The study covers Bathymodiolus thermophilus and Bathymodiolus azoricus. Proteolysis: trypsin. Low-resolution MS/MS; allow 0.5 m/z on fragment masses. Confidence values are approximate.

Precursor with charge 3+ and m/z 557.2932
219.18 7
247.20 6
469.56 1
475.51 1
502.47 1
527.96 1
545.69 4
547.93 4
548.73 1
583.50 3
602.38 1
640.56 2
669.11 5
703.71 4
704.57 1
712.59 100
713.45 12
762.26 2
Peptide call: FVSGNGGAQHIVGDALK [fairly confident]
Modifications: none
Formula: C73H116N22O23
Calculated monoisotopic mass: 1668.8584 Da
Error: -0.4 ppm
Share of listed intensity explained: 77%
Backbone bonds with an ion: 3 of 16
Neutral mass: 1668.858 Da
Order not fixed by the main ion series: F1-V2, G4-N5, G6-K17
Ion assignments:
219.18 7 a2
247.20 6 b2
469.56 1 ?
475.51 1 ?
502.47 1 ?
527.96 1 ?
545.69 4 ?
547.93 4 ?
548.73 1 ?
583.50 3 y12++
602.38 1 ?
640.56 2 ?
669.11 5 y14++
703.71 4 ?
704.57 1 ?
712.59 100 y15++
713.45 12 ?
762.26 2 ?